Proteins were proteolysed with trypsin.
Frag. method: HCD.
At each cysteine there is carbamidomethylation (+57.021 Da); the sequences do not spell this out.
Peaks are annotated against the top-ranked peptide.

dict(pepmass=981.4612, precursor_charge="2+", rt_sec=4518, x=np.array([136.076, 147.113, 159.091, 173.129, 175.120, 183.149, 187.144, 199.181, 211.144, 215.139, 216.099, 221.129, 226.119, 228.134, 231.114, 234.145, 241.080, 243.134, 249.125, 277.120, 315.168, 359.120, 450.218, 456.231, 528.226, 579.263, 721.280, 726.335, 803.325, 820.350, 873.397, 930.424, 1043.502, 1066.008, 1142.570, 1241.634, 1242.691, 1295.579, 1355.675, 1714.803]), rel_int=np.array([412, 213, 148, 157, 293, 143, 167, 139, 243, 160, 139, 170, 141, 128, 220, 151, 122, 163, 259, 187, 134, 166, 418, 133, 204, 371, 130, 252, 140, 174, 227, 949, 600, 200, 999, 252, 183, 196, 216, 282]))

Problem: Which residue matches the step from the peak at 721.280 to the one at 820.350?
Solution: It works out to 99.070, which fits valine (V) (residue mass 99.068).

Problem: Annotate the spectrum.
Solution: 147.113 y1; 234.145 y2; 450.218 y4; 579.263 y5; 726.335 y6; 873.397 y7; 930.424 y8; 1043.502 y9; 1142.570 y10; 1241.634 y11; 1355.675 y12; 249.125 b2; 721.280 b7; 820.350 b8; 231.114 b2-H2O; 803.325 b8-NH3; 221.129 a2; 216.099 internal TGG; 277.120 internal FE; 359.120 internal DEN

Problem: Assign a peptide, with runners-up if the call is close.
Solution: FTGGDENVVIGFFESESK
Confidence: 0.99
Competing matches: n/a

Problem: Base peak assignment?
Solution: The ion y10 accounts for m/z 1142.570: the last 10 residues (VIGFFESESK), charge 1+.